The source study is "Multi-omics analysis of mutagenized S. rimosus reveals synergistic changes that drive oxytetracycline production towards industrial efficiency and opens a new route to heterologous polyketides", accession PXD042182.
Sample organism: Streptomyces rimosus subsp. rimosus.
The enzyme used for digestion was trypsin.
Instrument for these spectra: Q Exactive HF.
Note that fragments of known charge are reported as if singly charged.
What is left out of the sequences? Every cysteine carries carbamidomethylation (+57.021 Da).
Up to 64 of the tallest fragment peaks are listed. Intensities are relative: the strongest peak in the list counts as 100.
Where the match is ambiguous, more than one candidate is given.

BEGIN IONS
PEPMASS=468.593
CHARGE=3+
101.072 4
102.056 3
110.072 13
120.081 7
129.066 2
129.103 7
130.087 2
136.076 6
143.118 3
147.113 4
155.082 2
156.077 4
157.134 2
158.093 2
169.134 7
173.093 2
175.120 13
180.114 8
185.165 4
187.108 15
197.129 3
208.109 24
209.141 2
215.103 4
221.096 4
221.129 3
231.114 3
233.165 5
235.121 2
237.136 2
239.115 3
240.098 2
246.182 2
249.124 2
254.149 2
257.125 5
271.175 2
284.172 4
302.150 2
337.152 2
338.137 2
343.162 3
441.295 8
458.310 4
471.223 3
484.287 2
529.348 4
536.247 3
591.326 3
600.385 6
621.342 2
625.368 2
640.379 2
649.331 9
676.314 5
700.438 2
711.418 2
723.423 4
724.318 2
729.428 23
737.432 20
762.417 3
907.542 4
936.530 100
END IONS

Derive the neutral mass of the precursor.
(m/z − 1.00728) × 3 = 1402.757 Da.

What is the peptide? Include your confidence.
DVQQPVPGVTVHK - confident, 99%

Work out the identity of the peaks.
147.113 -> y1, 284.172 -> y2, 484.287 -> y4, 640.379 -> y6, 737.432 -> y7, 215.103 -> b2, 343.162 -> b3, 471.223 -> b4, 129.103 -> y1-H2O, 130.087 -> y1-NH3, 649.331 -> b6-H2O, 187.108 -> a2, 101.072 -> immonium Q, 110.072 -> immonium H

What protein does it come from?
Alanine--tRNA ligase (alaS2, A0ABY3ZA84), residues 531 to 543.

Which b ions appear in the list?
b2, b3 and b4.

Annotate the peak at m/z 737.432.
The identity of the m/z 737.432 peak is y7: the last 7 residues (PGVTVHK), charge 1+.

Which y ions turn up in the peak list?
y1, y2, y4, y6 and y7.